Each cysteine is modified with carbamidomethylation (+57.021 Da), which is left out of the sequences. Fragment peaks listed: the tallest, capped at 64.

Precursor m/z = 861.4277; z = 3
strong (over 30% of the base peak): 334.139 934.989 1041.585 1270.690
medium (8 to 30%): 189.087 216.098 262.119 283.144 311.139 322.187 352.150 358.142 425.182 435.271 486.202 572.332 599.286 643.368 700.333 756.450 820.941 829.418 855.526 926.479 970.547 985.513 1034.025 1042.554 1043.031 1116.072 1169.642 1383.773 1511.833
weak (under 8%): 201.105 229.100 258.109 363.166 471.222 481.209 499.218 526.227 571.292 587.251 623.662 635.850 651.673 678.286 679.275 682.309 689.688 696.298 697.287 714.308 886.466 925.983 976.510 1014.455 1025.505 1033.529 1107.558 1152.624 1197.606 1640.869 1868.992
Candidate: STYFNTPMEQITQADVLAHLFR
Conf.: firm, 99%
Other candidates: nothing close
Precursor mass error: -0.9 ppm | Explained intensity: 89% | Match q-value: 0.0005 | Species: Psylliodes chrysocephalus | Measured neutral mass: 2581.261 Da | Cleavage: one end was not made by the enzyme | Stretches of unproven order: S1-T2, F21-R22
Ions assigned: 189.087 [b2+] | 201.105 [internal PM-CO] | 216.098 [internal NT] | 229.100 [internal PM] | 258.109 [internal EQ] | 262.119 [internal FN] | 283.144 [internal YF-CO] | 311.139 [internal YF] | 322.187 [y2+] | 334.139 [b3-H2O+] | 352.150 [b3+] | 358.142 [internal PME] | 363.166 [internal FNT] | 425.182 [internal YFN] | 435.271 [y3+] | 471.222 [a4+] | 481.209 [b4-H2O+] | 486.202 [internal PMEQ] | 499.218 [b4+] | 526.227 [internal TYFN] | 572.332 [y4+] | 599.286 [internal PMEQI] | 635.850 [y11++] | 643.368 [y5+] | 696.298 [b6-H2O+] | 697.287 [b6-NH3+] | 700.333 [internal PMEQIT] | 714.308 [b6+] | 756.450 [y6+] | 820.941 [y14++] | 855.526 [y7+] | 886.466 [y15++] | 925.983 [y16-H2O++] | 926.479 [y16-NH3++] | 934.989 [y16++] | 970.547 [y8+] | 976.510 [y17-H2O++] | 985.513 [y17++] | 1033.529 [y18-H2O++] | 1034.025 [y18-NH3++] | 1041.585 [y9+] | 1107.558 [y19-NH3++] | 1116.072 [y19++] | 1152.624 [y10-NH3+] | 1169.642 [y10+] | 1197.606 [y20++] | 1270.690 [y11+] | 1383.773 [y12+] | 1511.833 [y13+] | 1640.869 [y14+]

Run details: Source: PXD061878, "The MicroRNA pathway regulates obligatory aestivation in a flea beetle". Sample: Psylliodes chrysocephalus. Sample conditions: material: whole body, adult females (pool of 4). Enzyme: trypsin. For these measurements the instrument was Q Exactive and fragmentation was done by HCD.